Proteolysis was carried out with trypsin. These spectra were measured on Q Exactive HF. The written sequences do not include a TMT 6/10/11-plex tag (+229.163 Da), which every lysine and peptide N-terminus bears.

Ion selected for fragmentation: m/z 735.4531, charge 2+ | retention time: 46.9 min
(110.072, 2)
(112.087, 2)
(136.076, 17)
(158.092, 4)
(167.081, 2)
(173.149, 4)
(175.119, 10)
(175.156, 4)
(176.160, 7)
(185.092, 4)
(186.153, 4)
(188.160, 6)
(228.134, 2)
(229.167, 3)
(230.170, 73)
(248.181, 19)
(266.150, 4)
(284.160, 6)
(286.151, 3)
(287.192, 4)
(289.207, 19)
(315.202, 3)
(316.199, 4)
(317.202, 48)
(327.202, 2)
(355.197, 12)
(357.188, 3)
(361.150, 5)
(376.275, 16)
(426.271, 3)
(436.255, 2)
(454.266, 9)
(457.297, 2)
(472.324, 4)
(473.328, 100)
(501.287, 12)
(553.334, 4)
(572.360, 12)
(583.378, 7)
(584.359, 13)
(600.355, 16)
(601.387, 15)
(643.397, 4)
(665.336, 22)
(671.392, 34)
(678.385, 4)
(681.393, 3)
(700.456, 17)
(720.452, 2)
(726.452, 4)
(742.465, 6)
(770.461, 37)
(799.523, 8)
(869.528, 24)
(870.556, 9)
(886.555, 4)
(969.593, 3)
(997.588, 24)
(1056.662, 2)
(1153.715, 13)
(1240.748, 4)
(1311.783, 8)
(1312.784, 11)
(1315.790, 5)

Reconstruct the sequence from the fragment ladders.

Precursor m/z 735.4531, charge 2+, neutral mass 1468.892 Da.

The y series is read from the C-terminus and starts from water plus a proton (19.018):
y1 376.275: +357.257 = K(+229.16)
y2 473.328: +97.053 = P
y3 601.387: +128.059 = Q
y4 700.456: +99.069 = V
y5 799.523: +99.067 = V
y6 870.556: +71.033 = A
y8 1056.662: +186.106 = a gap that fits S + V (order open)
y9 1153.715: +97.053 = P
Subtract the last y ion from the whole peptide (MH+): 316.18 = S with the terminal +229.16

Series: b; read from: N-terminus; start: a proton (1.007):
b1 317.202: +316.195 = S with the terminal +229.16
b3 501.287: +184.085 = a gap that fits P + S (order open)
b4 600.355: +99.068 = V
b5 671.392: +71.037 = A
b6 770.461: +99.069 = V
b7 869.528: +99.067 = V
b8 997.588: +128.060 = Q
Delta mass, final b ion to full peptide (MH+ minus water): 454.30 = a gap that fits K(+229.16) + P (order open)

From b 501.287, y 1056.662 and the neutral mass: 87.04 = S

So the match is SPSVAVVQPK, and its mass works out to 1468.902 Da.

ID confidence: 99%
Fragment assignments: internal PS-H2O 167.081 | internal PS 185.092 | internal VQ 228.134 | cleaved tag 230.170 | internal PSV-H2O 266.150 | internal PSV 284.160 | a1 289.207 | b1 317.202 | internal VVQ 327.202 | internal PSVA 355.197 | y1 376.275 | internal PSVAV 454.266 | y2 473.328 | b3 501.287 | internal PSVAVV 553.334 | a4 572.360 | y3-H2O 583.378 | y3-NH3 584.359 | b4 600.355 | y3 601.387 | a5 643.397 | b5 671.392 | y4 700.456 | prec-H2O++ 726.452 | a6 742.465 | b6 770.461 | y5 799.523 | b7 869.528 | y6 870.556 | a8 969.593 | b8 997.588 | y8 1056.662 | y9 1153.715